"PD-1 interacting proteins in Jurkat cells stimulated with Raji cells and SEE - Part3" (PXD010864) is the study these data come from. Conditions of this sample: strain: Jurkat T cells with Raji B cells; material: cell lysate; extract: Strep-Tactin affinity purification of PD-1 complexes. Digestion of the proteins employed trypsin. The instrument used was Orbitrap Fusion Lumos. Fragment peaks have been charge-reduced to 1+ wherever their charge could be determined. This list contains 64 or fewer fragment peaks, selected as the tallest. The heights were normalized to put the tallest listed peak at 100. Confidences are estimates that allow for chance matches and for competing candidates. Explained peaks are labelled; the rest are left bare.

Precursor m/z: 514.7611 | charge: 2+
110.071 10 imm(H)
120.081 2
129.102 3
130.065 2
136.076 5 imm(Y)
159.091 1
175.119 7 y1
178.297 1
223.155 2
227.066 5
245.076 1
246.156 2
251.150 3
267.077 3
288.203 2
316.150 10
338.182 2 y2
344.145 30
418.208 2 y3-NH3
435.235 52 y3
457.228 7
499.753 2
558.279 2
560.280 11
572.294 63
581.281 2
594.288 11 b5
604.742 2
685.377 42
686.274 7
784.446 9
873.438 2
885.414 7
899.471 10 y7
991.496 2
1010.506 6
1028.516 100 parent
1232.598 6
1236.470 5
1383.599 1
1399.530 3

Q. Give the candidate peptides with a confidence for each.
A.
#1 EVHLDPYR | fairly high

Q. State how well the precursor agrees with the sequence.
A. The error is -1.0 ppm relative to the theoretical m/z of 514.7616.

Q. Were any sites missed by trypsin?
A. None were missed.

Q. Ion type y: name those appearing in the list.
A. y1, y2, y3 and y7.